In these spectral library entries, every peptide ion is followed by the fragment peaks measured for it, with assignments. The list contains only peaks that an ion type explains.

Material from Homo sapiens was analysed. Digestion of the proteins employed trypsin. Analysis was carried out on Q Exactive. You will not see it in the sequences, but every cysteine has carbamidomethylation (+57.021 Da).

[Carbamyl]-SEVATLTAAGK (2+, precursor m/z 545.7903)
> 129.1020 37 y1-H2O
> 131.0449 6 b1
> 147.1125 31 y1
> 204.1343 27 y2
> 242.0763 100 b2-H2O
> 260.0865 33 b2
> 346.2080 23 y4
> 359.1563 33 b3
> 447.2560 40 y5
> 661.3876 49 y7
> 732.4229 84 y8
Estimated confidence: fairly confident

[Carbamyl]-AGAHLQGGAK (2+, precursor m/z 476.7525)
> 129.1006 77 y1-H2O
> 130.0857 41 y1-NH3
> 147.1126 44 y1
> 172.0710 30 b2
> 201.1225 5 y2-NH3
> 218.1490 11 y2
> 243.1084 5 b3
> 258.1430 5 y3-NH3
> 275.1699 5 y3
> 332.1919 25 y4
> 355.6995 100 y7²⁺
> 380.1653 20 b4
> 391.2167 17 y8²⁺
> 419.7305 27 y9²⁺
> 443.2224 23 y5-NH3
> 450.2451 11 AHLQ internal
> 460.2483 14 y5
> 573.3333 63 y6
> 710.3915 27 y7
Estimated confidence: fairly confident

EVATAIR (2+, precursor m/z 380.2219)
> 175.1189 94 y1
> 201.1226 71 a2
> 211.1066 12 b2-H2O
> 271.1762 12 y2-NH3
> 288.2029 70 y2
> 300.1544 9 b3
> 359.2377 62 y3
> 460.2866 39 y4
> 513.3166 10 y5-H2O
> 531.3278 100 y5
Estimated confidence: fairly confident

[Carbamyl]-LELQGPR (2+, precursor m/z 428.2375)
> 129.1021 96 a1
> 157.0970 54 b1
> 175.1190 18 y1
> 255.1448 11 y2-NH3
> 272.1710 6 y2
> 286.1392 18 b2
> 312.1656 15 y3-NH3
> 440.2249 23 y4-NH3
> 457.2507 45 y4
> 570.3353 100 y5
> 699.3772 79 y6
Estimated confidence: fairly confident

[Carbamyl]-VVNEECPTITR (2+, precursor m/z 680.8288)
> 143.0812 61 b1
> 175.1187 41 y1
> 214.1191 23 VN internal
> 242.1492 18 b2
> 244.0927 29 NE internal
> 276.1665 29 y2
> 343.1612 14 VNE internal
> 356.1919 8 b3
> 373.1339 13 NEE internal
> 389.2462 10 y3
> 587.3501 91 y5
> 747.3803 100 y6
> 876.4213 80 y7
> 987.4513 12 y8-H2O
> 1005.4636 43 y8
> 1119.5087 88 y9
Estimated confidence: fairly confident